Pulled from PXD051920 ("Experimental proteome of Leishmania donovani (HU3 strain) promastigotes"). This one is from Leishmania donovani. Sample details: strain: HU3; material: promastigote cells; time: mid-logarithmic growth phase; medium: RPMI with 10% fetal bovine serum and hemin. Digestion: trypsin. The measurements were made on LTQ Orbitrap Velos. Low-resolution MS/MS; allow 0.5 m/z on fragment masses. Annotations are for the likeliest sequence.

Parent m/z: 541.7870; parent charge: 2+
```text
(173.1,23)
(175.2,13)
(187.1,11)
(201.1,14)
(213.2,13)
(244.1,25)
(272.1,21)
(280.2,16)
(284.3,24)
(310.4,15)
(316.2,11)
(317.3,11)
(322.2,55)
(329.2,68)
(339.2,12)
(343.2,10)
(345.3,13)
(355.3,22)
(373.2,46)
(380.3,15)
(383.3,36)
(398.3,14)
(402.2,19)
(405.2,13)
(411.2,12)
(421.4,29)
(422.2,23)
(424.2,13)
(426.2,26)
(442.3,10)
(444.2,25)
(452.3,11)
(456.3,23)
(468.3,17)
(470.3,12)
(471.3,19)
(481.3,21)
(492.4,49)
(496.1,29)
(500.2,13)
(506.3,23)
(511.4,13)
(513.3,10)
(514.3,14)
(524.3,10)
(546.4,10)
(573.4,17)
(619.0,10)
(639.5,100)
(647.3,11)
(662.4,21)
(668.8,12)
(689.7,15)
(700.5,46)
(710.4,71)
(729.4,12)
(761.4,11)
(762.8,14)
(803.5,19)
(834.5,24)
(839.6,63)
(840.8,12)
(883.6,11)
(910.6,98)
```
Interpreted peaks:
y1 175.2
y2 322.2
y3 421.4
y4 492.4
y5 639.5
y6 710.4
y7 839.6
y8 910.6
b2 173.1
b3 244.1
b4 373.2
b5 444.2
b7 662.4
b8 761.4
b4-H2O 355.3
b6-H2O 573.4
a4 345.3
y7 isotope 840.8
Possible peptides: {"TAAEAFAVFR": 0.99}
Mods: none; Calculated monoisotopic mass: 1081.5556 Da; Matched intensity: 46%; Backbone bonds with an ion: 8 of 9; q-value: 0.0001; Measured neutral mass: 1081.559 Da; Order taken from the database: T1-A2